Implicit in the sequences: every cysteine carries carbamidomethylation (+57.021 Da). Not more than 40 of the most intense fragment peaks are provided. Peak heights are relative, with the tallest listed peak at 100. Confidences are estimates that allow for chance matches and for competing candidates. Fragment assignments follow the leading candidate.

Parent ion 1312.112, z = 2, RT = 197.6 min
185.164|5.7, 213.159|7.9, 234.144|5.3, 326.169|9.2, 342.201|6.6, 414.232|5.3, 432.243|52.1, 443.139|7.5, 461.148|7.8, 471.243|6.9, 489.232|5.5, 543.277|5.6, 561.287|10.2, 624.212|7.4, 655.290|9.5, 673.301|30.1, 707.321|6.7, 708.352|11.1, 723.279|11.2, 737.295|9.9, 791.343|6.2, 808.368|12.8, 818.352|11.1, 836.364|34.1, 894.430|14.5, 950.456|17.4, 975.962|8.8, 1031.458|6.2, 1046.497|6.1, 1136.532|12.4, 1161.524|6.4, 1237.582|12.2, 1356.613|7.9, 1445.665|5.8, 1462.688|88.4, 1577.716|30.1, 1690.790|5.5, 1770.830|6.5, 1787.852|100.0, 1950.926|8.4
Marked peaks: y2 = 234.14, y4 = 432.24, y5 = 561.29, y6 = 708.35, y8 = 950.46, y9 = 1136.53, y10 = 1237.58, y12 = 1462.69, y13 = 1577.72, y14 = 1690.79, y15 = 1787.85, y15++ = 894.43, y16 = 1950.93, y16++ = 975.96, b2 = 213.16, b3 = 342.20, b4 = 471.24, b6 = 673.30, b7 = 836.36, b9 = 1046.50, b10 = 1161.52, y4-H2O = 414.23, y5-H2O = 543.28, y12-NH3 = 1445.67, y15-NH3 = 1770.83, b6-H2O = 655.29, b7-H2O = 818.35, a2 = 185.16, a7 = 808.37, internal-PID = 326.17, internal-EESD = 461.15, internal-DYPI = 489.23
Peptide call: IVEESDYPIDPQTWNQFEPTSK
Probability correct: 0.99
Mods: none
Elemental formula: C118H171N27O41
Backbone bonds with an ion: 15 of 21
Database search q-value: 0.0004
Neutral mass: 2622.209 Da
Stretches of unproven order: I1-V2, S5-D6, P11-Q12, N15-Q16, P19-T20, S21-K22

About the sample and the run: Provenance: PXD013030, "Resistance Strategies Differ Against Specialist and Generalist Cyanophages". Sample details: organism: Synechococcus; treatment: cyanophage infection. Proteins were proteolysed with trypsin. Spectra from Q Exactive, fragmentation method HCD.